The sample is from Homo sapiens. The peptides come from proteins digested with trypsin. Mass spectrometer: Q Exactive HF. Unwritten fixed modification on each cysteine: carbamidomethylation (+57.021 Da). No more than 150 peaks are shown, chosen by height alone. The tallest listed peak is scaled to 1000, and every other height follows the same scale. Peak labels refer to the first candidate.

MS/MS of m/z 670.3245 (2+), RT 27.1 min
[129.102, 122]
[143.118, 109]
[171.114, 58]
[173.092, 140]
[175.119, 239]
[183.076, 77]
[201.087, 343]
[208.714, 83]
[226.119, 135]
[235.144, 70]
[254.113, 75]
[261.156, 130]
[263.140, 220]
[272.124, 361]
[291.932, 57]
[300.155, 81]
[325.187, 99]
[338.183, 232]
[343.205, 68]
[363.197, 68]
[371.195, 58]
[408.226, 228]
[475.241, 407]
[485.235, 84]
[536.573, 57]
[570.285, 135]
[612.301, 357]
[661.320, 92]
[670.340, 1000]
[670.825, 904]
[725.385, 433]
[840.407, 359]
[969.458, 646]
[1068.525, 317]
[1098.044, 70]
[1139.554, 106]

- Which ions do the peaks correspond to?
  175.119: y1 +R | 338.183: y2 +Y | 475.241: y3 +H | 612.301: y4 +H | 725.385: y5 +L | 363.197: y5²⁺ | 840.407: y6 +D | 969.458: y7 +E | 485.235: y7²⁺ | 1068.525: y8 +V | 1139.554: y9 +A | 570.285: y9²⁺ | 201.087: b2 +EA | 272.124: b3 +A | 371.195: b4 +V | 183.076: b2-H2O | 254.113: b3-H2O | 173.092: a2 | 661.320: p-H2O²⁺ | 143.118: int AV-CO | 171.114: int AV | 300.155: int AVE

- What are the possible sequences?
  {"EAAVEDLHHYR": "99%"}

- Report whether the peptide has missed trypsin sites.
  No site was missed.

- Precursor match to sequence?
  The computed m/z is 670.3231; the error is therefore +2.1 ppm.

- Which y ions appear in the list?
  y1, y2, y3, y4, y5, y6, y7, y8 and y9.

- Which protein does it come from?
  Phosphatidylserine decarboxylase proenzyme, mitochondrial (PISD, Q9UG56), residues 153 to 163.